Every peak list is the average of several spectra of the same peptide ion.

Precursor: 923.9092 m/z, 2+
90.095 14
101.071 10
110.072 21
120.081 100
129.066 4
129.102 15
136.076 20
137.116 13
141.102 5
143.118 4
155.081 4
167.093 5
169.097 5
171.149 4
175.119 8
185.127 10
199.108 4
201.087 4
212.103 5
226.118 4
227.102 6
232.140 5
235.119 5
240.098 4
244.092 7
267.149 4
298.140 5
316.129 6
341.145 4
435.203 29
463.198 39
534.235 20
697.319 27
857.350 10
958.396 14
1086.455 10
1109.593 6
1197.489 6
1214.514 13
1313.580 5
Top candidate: Q(-17.03)GFFAVQQTC(+57.02)PHCQGR
Match confidence: 99%
Runners-up: none in contention
Modifications: cyclisation to pyroglutamate on Q1 and carbamidomethylation on C10; Calculated monoisotopic mass: 1845.8039 Da; Bond coverage: 10 of 15; Residues whose order the peaks leave open: Q1-F3, P11-Q14
Assigned peaks:
101.071 → immonium Q
110.072 → immonium H
120.081 → immonium F
175.119 → y1
232.140 → y2
235.119 → internal PH
316.129 → b3
435.203 → a4
463.198 → b4
534.235 → b5
697.319 → y6
857.350 → y7
958.396 → y8
1086.455 → y9
1197.489 → y10-17
1214.514 → y10
1313.580 → y11

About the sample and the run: Organism of origin: Escherichia coli. Fragmentation type: HCD.